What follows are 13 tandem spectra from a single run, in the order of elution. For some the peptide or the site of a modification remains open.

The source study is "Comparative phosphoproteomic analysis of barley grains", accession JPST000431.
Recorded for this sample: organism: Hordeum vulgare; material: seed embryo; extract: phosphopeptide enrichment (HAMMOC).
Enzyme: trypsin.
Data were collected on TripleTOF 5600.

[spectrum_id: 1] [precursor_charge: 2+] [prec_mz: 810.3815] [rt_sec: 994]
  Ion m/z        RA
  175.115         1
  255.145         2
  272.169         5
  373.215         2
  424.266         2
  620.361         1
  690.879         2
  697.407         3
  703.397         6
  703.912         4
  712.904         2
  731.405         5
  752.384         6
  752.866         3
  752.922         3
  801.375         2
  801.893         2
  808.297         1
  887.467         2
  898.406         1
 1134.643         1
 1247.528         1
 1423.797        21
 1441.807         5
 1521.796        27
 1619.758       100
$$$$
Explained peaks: 175.115: y1 +R | 272.169: y2 +P | 373.215: y3 +T | 731.405: y7 | 898.406: y8 +S(ph) | 1247.528: b11 | 255.145: y2-NH3 | 424.266: b4-H3PO4 | 801.375: precursor-H2O 2+
Assignment: ALT(ph)RLSS(ph)SSALTPR - 0.35; ALTRLS(ph)S(ph)SSALTPR - 0.15; ALT(ph)RLS(ph)SSSALTPR - 0.10; ALT(ph)RLSSSS(ph)ALTPR - 0.10
Precursor neutral mass: 1618.748 Da

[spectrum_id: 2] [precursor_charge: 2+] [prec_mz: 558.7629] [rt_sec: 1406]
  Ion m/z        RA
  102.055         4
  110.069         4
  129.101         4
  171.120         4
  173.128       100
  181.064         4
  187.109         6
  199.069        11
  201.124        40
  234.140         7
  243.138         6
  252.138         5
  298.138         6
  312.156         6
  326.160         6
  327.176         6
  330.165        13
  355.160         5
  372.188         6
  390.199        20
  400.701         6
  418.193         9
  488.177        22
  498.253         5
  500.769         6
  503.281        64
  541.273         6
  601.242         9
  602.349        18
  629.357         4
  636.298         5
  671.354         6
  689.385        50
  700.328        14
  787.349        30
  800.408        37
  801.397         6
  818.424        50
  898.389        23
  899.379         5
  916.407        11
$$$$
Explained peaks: 488.177: y4 | 700.328: y6 +VL | 787.349: y7 +S | 916.407: y8 +E | 201.124: b2 +SL | 330.165: b3 +E | 629.357: b6 +SVL | 129.101: y1-H2O | 390.199: y4-H3PO4 | 503.281: y5-H3PO4 | 602.349: y6-H3PO4 | 689.385: y7-H3PO4 | 818.424: y8-H3PO4 | 898.389: y8-H2O | 899.379: y8-NH3 | 312.156: b3-H2O | 498.253: b5-H2O | 173.128: a2 | 187.109: int(SV) | 102.055: immonium E
Assignment: SLESVLS(ph)SSK - 0.30; SIESVLS(ph)SSK - 0.30; SLESVLSS(ph)SK - 0.25; SLESVLSSS(ph)K - 0.15
Precursor neutral mass: 1115.511 Da

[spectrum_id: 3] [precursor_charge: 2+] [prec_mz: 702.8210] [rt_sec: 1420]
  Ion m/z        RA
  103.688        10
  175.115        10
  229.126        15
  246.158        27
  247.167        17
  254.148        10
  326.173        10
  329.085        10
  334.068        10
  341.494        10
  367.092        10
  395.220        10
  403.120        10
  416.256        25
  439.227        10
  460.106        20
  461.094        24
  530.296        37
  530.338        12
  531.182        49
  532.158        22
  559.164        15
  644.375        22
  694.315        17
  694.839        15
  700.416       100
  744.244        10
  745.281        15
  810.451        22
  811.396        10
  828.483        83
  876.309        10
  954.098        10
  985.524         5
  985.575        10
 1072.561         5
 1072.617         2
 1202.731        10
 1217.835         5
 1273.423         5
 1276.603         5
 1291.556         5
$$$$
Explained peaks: no assignments
Assignment: no reliable match
Precursor neutral mass: 1403.627 Da

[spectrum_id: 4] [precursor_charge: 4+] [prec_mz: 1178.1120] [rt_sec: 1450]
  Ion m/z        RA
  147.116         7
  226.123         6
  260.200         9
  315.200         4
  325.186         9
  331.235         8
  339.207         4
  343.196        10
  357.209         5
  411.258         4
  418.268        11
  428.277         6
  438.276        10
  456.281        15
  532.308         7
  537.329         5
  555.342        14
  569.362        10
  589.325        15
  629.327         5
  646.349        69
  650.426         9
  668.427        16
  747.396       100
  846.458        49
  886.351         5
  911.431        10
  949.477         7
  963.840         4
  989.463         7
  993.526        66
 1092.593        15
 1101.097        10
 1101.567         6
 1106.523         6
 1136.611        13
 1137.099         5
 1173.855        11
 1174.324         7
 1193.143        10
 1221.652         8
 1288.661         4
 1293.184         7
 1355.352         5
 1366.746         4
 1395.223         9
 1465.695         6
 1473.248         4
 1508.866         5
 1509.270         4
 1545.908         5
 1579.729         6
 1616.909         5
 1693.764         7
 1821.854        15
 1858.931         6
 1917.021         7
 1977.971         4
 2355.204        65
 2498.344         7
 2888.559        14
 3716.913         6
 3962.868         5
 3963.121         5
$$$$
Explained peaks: no assignments
Assignment: unknown
Precursor neutral mass: 4708.419 Da

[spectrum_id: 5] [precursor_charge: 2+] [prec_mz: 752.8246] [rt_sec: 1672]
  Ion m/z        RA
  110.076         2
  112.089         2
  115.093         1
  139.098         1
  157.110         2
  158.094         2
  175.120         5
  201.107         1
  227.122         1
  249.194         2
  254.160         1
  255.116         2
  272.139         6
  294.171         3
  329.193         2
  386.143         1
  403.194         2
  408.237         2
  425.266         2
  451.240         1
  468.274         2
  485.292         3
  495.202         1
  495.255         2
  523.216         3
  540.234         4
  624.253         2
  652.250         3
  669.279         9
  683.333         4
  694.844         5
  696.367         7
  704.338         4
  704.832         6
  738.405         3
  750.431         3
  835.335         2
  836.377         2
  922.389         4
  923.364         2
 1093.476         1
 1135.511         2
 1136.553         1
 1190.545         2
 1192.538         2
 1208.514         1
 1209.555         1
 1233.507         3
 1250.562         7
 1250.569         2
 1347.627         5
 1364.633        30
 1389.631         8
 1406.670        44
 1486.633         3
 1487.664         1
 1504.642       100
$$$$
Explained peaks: 175.120: y1 +R | 485.292: y4 +PGR | 836.377: y7 +PSS(ph) | 1233.507: y10 +MHE | 272.139: b2 +RD | 540.234: b4 +MH | 669.279: b5 +E | 157.110: y1-H2O | 158.094: y1-NH3 | 468.274: y4-NH3 | 738.405: y7-H3PO4 | 1250.569: y11-H3PO4 | 386.143: b3-NH3 | 523.216: b4-NH3 | 652.250: b5-NH3 | 835.335: b7-H2O | 922.389: b8-H3PO4 | 1504.642: precursor
Assignment: RDMHEPSS(ph)PGRR - 0.80; RDMHEPS(ph)SPGRR - 0.20
Precursor neutral mass: 1503.635 Da

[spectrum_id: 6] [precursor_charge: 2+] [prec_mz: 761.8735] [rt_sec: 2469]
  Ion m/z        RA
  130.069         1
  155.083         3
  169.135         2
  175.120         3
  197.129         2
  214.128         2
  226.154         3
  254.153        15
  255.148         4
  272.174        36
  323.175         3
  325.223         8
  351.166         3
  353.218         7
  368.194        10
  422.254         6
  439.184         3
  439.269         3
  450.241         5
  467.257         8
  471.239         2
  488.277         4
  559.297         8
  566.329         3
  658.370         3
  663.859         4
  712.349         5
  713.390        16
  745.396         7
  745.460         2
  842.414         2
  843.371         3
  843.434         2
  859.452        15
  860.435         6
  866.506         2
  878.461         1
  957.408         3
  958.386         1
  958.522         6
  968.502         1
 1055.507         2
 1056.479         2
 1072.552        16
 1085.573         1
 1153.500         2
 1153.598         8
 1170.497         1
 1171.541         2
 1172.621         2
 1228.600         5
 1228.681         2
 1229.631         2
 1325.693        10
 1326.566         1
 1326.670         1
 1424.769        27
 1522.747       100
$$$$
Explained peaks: 175.120: y1 +R | 272.174: y2 +P | 843.371: y7 | 957.408: y8 +N | 1056.479: y9 +V | 712.349: y13 2+ | 197.129: b2 +VP | 254.153: b3 +G | 353.218: b4 +V | 467.257: b5 +N | 566.329: b6 +V | 255.148: y2-NH3 | 559.297: y5-H3PO4 | 658.370: y6-H3PO4 | 745.396: y7-H3PO4 | 859.452: y8-H3PO4 | 958.522: y9-H3PO4 | 1072.552: y10-H3PO4 | 1153.500: y10-NH3 | 1325.693: y13-H3PO4 | 450.241: b5-NH3 | 1153.598: b12-H3PO4 | 169.135: a2 | 226.154: a3 | 325.223: a4 | 439.269: a5 | 1522.747: precursor | 155.083: int(PG) | 368.194: int(PGVN)
Assignment: VPGVNVNSVAFS(ph)PR - 0.99
Molecular formula: C64H104N19O22P
Precursor neutral mass: 1521.732 Da

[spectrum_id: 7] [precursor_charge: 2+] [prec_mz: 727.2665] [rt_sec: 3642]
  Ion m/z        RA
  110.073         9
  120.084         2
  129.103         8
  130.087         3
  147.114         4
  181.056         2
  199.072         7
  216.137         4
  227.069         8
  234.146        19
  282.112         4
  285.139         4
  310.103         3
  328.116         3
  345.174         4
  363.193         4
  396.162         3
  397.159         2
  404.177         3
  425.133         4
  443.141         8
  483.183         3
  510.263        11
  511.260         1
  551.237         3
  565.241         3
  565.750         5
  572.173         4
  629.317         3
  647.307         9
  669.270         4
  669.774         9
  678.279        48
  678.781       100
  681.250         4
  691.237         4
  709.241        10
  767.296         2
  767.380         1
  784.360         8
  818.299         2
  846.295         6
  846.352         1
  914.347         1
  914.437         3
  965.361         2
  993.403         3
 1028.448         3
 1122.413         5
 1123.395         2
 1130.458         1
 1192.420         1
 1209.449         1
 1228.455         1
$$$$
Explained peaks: 147.114: y1 +K | 234.146: y2 +S | 363.193: y3 +E | 510.263: y4 +F | 647.307: y5 +H | 784.360: y6 +H | 1028.448: y8 +DE | 565.241: y9 2+ +T | 129.103: y1-H2O | 130.087: y1-NH3 | 216.137: y2-H2O | 345.174: y3-H2O | 227.069: b2-H3PO4 | 328.116: b3-H3PO4 | 443.141: b4-H3PO4 | 572.173: b5-H3PO4 | 709.241: b6-H3PO4 | 846.295: b7-H3PO4 | 1122.413: b9-H3PO4 | 1209.449: b10-H3PO4 | 678.279: precursor-H3PO4 2+ | 483.183: int(TDEH) | 551.237: int(EHHF) | 110.073: immonium H | 120.084: immonium F
Assignment: (ac)-S(ph)DTDEHHFESK - 0.95
Molecular formula: C57H81N16O27P
Precursor neutral mass: 1452.518 Da

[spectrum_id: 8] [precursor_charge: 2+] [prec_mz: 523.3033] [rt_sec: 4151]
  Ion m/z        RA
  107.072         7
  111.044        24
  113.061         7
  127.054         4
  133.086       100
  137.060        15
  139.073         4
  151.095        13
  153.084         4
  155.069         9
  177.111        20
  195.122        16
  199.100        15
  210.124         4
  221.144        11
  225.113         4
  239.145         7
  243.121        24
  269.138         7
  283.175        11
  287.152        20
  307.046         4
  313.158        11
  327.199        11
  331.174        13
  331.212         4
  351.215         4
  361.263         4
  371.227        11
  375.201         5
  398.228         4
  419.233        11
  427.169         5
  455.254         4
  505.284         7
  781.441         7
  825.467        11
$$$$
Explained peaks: no assignments
Assignment: unidentified
Precursor neutral mass: 1044.592 Da

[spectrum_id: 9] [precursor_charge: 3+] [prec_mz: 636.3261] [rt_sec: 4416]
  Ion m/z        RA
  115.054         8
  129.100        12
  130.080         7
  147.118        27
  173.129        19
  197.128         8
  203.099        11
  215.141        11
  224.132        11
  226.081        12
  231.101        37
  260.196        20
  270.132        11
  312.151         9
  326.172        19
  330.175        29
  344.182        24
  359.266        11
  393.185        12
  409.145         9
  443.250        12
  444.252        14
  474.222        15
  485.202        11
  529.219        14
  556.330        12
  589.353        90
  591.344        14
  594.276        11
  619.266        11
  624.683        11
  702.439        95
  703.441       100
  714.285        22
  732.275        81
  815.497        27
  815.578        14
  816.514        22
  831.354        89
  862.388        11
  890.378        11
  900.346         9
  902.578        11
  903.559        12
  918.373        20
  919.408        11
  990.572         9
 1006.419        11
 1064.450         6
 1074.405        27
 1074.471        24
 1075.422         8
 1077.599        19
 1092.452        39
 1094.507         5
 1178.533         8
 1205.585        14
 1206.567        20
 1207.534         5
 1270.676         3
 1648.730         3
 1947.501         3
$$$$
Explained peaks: 260.196: y2 +IK | 359.266: y3 +V | 589.353: y5 +TE | 702.439: y6 +L | 732.275: b6 | 831.354: b7 +V | 918.373: b8 +S | 1092.452: b10 +SS | 1075.422: b10-NH3 | 890.378: a8 | 1064.450: a10 | 326.172: int(LTE-H2O) | 344.182: int(LTE) | 443.250: int(LTEV)
Assignment: DDERESVSSSILTEVIK - 0.99
Molecular formula: C79H135N21O33
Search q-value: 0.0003
Precursor neutral mass: 1905.956 Da

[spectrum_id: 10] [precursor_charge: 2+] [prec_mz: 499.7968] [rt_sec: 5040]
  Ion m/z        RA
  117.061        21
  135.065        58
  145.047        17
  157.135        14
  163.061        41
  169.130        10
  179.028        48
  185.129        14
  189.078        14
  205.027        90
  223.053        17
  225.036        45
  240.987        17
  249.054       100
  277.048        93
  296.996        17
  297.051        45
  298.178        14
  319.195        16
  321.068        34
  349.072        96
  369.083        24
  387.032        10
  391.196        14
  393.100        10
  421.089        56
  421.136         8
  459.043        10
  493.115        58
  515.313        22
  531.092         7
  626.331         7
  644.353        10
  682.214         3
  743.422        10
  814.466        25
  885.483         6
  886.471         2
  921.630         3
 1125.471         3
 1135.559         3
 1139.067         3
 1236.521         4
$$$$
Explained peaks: 319.195: y3 +TAK | 515.313: y5 +PV | 644.353: y6 +E | 743.422: y7 +V | 814.466: y8 +A | 885.483: y9 +A | 185.129: b2 +LA | 157.135: a2
Assignment: LAAVEPVTAK - 0.85
Molecular formula: C45H79N11O14
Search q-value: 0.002
Precursor neutral mass: 997.579 Da

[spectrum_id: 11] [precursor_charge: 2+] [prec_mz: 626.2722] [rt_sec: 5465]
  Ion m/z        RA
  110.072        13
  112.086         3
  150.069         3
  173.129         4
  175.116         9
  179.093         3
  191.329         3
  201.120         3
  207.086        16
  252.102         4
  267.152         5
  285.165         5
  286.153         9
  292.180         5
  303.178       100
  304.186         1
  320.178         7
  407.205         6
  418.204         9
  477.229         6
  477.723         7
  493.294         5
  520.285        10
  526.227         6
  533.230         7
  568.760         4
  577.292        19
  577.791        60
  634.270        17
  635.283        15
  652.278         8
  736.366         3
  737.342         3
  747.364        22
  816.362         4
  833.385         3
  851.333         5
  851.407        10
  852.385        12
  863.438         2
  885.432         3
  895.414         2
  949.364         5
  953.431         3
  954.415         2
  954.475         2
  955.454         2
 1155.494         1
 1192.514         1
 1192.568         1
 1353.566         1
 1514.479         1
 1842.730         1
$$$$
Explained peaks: 175.116: y1 +R | 303.178: y2 +Q | 418.204: y3 +D | 533.230: y4 +D | 634.270: y5 +T | 747.364: y6 +L | 201.120: b2 +SL | 949.364: b8 | 285.165: y2-H2O | 286.153: y2-NH3 | 953.431: y8-H3PO4 | 477.229: y8-H3PO4 2+ | 407.205: b4-H3PO4 | 520.285: b5-H3PO4 | 736.366: b7-H3PO4 | 173.129: a2 | 577.292: precursor-H3PO4 2+ | 110.072: immonium H | 112.086: immonium R-NH3
Assignment: SLS(ph)HLTDDQR - 0.95
Molecular formula: C47H79N16O22P
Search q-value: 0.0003
Precursor neutral mass: 1250.530 Da

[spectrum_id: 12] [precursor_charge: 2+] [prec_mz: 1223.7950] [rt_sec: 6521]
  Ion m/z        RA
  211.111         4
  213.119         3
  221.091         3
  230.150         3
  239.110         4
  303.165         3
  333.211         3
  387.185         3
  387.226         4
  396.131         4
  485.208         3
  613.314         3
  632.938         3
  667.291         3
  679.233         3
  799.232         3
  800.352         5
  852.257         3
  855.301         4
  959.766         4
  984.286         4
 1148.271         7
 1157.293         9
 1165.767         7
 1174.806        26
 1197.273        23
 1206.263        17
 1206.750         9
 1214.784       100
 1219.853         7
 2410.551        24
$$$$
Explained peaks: no assignments
Assignment: unassigned
Precursor neutral mass: 2445.575 Da

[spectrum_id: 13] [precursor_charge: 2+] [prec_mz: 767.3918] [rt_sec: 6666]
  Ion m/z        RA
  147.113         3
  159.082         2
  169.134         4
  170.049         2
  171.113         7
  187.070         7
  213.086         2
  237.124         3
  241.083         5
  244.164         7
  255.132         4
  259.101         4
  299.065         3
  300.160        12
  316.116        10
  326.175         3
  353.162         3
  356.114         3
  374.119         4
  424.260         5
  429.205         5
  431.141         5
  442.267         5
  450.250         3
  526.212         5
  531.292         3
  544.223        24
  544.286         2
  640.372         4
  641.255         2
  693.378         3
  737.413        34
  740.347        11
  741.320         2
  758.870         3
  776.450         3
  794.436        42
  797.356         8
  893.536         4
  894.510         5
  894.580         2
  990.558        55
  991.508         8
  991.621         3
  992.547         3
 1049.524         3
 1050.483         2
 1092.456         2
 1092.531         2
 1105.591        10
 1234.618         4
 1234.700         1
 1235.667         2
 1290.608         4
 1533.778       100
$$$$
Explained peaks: 147.113: y1 +K | 244.164: y2 +P | 442.267: y4 +PT | 640.372: y6 +PT | 737.413: y7 +P | 794.436: y8 +G | 990.558: y10 +PV | 1105.591: y11 +D | 1234.618: y12 +E | 171.113: b2 +LG | 300.160: b3 +E | 429.205: b4 +E | 544.223: b5 +D | 740.347: b7 +PV | 797.356: b8 +G | 1092.531: b11 +PPT | 1290.608: b13 +PT | 424.260: y4-H2O | 544.286: y11-H2O 2+ | 526.212: b5-H2O | 758.870: precursor-NH3 2+ | 1533.778: precursor | 187.070: int(GE) | 213.086: int(DP) | 316.116: int(GEE) | 374.119: int(EED) | 431.141: int(GEED)
Assignment: LGEEDPVGPPTPTPK - 0.99
Molecular formula: C68H108N16O24
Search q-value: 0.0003
Precursor neutral mass: 1532.769 Da